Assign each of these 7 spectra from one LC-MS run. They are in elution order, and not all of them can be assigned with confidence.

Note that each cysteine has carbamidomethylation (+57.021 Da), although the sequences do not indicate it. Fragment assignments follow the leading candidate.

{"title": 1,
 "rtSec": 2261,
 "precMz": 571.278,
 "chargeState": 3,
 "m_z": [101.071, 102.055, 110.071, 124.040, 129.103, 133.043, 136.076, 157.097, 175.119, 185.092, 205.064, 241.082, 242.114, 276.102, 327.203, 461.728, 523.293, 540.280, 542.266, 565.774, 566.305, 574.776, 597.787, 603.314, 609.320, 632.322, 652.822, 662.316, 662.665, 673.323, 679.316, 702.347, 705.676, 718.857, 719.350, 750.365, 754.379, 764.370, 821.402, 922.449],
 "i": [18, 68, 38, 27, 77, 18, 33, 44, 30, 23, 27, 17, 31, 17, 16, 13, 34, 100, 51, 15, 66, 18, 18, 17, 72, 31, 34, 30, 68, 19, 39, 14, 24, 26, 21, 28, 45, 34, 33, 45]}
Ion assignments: y7 = 750.365, y8 = 821.402, y9 = 922.449, y9++ = 461.728, y12++ = 597.787, y13++ = 679.316, y15++ = 764.370, y16+++ = 542.266, b2 = 185.092, b3 = 242.114, y1-H2O = 129.103, a2 = 157.097, immonium Y = 136.076
Candidates, best first: {"SPGIYNSATADN(+0.98)KTGSK": 0.90}

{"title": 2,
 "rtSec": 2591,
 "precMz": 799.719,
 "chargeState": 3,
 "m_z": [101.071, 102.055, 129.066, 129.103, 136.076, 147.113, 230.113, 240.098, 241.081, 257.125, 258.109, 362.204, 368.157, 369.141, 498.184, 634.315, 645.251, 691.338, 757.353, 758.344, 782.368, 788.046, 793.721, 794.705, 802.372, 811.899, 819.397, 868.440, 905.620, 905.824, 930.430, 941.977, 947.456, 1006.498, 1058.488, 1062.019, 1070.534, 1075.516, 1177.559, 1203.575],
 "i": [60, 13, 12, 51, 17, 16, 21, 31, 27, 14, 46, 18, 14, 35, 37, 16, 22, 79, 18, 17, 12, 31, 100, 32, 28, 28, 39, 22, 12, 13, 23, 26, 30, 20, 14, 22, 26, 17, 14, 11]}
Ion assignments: y1 = 147.113, y3 = 362.204, y6 = 634.315, y7 = 691.338, y8 = 819.397, y9 = 947.456, y10 = 1075.516, y11 = 1203.575, y14++ = 811.899, y15++ = 868.440, y16++ = 941.977, y17++ = 1006.498, y18++ = 1070.534, b2 = 258.109, y1-H2O = 129.103, y8-NH3 = 802.372, y9-NH3 = 930.430, y10-NH3 = 1058.488, y18-NH3++ = 1062.019, b2-H2O = 240.098, b2-NH3 = 241.081, b3-H2O = 368.157, b3-NH3 = 369.141, b4-NH3 = 498.184, b5-NH3 = 645.251, b6-H2O = 757.353, b6-NH3 = 758.344, b9-NH3 = 1177.559, a1 = 101.071, a2 = 230.113, precursor-H2O+++ = 793.721, int. QQ = 257.125, immonium E = 102.055, immonium Y = 136.076
Candidates, best first: {"QEQEFLKYQQQQQGGSQSQK": 0.99}

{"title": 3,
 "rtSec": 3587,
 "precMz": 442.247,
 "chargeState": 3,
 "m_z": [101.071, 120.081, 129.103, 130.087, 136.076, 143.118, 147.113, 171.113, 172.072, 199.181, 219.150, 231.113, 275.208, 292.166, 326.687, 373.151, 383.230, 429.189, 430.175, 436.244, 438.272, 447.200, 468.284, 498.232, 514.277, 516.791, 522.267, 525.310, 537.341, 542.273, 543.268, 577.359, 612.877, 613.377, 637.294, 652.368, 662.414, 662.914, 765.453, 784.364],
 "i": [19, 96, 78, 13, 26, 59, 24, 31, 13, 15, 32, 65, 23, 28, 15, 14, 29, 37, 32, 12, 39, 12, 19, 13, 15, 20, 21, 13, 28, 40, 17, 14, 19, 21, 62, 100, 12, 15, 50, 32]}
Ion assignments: no assignments
Candidates, best first: unidentified

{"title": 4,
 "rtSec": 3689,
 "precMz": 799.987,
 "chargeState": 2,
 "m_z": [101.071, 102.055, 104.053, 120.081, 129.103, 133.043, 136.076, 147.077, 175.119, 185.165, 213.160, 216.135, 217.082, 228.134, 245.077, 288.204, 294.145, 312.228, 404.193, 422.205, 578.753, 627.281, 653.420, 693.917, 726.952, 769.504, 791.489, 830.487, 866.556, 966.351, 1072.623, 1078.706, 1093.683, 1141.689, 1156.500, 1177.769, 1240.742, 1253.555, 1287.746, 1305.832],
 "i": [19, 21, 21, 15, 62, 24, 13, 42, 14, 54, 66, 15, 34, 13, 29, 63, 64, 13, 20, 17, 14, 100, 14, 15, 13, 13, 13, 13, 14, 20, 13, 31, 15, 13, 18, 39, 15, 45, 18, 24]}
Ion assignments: y1 = 147.077, y2 = 294.145, y3 = 422.205, y7 = 830.487, y9 = 1072.623, y11 = 1287.746, y12++ = 693.917, b2 = 213.160, b3 = 312.228, b7 = 769.504, b8 = 866.556, b10 = 1078.706, b11 = 1177.769, b12 = 1305.832, b12++ = 653.420, b13++ = 726.952, y3-H2O = 404.193, a2 = 185.165, int. SK = 216.135, int. VQ = 228.134, immonium Q = 101.071, immonium F = 120.081
Candidates, best first: {"LVVSKNKPLVVQFQ": 0.99}

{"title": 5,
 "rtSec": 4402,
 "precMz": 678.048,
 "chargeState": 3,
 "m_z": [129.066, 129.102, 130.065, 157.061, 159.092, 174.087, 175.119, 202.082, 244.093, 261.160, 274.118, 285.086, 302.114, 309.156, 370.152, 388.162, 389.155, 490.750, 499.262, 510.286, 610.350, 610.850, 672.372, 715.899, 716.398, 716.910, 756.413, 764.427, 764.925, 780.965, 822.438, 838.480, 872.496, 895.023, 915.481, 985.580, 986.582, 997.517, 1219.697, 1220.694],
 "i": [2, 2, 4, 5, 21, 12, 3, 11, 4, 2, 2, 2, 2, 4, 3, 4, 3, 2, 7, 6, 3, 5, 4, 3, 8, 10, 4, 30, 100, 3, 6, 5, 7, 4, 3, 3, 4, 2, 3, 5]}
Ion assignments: y1 = 175.119, y14++ = 780.965, y15++ = 838.480, y16++ = 895.023, b2 = 244.093, precursor-NH3+++ = 672.372
Candidates, best first: {"NELDKGIGTIISSPYRIR": 0.85, "something else": 0.15}

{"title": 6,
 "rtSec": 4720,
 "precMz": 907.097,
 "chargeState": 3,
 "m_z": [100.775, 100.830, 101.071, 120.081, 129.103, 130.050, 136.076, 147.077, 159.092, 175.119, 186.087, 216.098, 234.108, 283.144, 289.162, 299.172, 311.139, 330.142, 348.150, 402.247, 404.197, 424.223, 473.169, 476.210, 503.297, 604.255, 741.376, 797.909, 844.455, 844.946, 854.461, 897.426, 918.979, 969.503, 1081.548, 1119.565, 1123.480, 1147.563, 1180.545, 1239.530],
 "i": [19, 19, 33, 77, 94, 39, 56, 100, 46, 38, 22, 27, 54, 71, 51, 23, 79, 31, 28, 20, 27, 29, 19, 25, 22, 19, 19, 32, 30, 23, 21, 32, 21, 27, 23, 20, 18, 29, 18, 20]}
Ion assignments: y1 = 147.077, y2 = 234.108, y4 = 348.150, y5 = 476.210, b2 = 311.139, b3 = 424.223, y1-NH3 = 130.050, y2-H2O = 216.098, y4-H2O = 330.142, a2 = 283.144, int. QG = 186.087, immonium Q = 101.071, immonium F = 120.081, immonium Y = 136.076
Candidates, best first: {"FYLAGNQEQEFLKYQQQQQGGSQ": 0.90}

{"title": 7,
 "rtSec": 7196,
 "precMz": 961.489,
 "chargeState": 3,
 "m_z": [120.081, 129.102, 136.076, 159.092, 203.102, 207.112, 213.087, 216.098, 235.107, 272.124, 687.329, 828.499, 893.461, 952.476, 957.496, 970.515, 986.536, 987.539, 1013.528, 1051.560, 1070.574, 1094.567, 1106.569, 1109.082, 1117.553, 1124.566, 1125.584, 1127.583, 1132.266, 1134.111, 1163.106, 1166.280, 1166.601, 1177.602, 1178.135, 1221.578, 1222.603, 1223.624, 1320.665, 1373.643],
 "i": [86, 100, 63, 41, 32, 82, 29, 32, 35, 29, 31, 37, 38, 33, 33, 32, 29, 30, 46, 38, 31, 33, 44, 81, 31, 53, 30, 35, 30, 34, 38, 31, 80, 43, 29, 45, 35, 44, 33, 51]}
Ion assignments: y7 = 893.461, y9 = 1106.569, y11 = 1320.665, y19++ = 1109.082, y20++ = 1166.601, b2 = 203.102, y1-H2O = 129.102, b3-H2O = 272.124, immonium F = 120.081, immonium W = 159.092
Candidates, best first: {"TTSFLDPDGWKTVLVDNVDFLEELK isolated at M+1": 0.90}

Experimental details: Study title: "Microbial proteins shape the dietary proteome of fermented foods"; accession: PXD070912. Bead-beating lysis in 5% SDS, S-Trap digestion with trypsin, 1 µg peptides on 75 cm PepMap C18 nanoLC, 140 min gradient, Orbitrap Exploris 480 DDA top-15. Sample details: material: tempeh; extract: SDS lysate, S-Trap tryptic peptides. Proteins were cut into peptides with trypsin. Mass spectrometer: Orbitrap Exploris 480. Fragmentation method: HCD.